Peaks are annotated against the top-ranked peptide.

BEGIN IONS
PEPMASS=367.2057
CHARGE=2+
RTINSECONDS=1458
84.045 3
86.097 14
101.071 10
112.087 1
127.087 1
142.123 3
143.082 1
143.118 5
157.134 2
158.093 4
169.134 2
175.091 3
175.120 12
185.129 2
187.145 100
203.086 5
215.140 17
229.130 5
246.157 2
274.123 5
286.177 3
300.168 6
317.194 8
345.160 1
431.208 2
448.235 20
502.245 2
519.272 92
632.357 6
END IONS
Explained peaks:
L/I immonium 86.097
R-NH3 immonium 112.087
internal AA 143.082
internal LA-CO 157.134
y1-NH3 158.093
internal AM-CO 175.091
y1 175.120
internal LA 185.129
a2 187.145
internal AM 203.086
b2 215.140
y2-NH3 229.130
y2 246.157
internal AMA 274.123
b3 286.177
y3-NH3 300.168
y3 317.194
internal AMAA 345.160
y4-NH3 431.208
y4 448.235
y5-NH3 502.245
y5 519.272
y6 632.357
Peptide matches: {"TLAMAAR": 0.99}
PTMs: none | Formula: C30H56N10O9S | Precursor mass error: +2.2 ppm | Cleavages seen: 6 of 6 | From protein: Myosin-9 isoform X1 (myh9b, A0AC58J082) | Residues: 1609-1615 | Protein's organism: Danio rerio

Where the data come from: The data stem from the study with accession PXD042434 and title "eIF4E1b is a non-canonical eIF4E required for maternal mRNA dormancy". The sample originates from Danio rerio. Cleaved with trypsin. The method of fragmentation was HCD.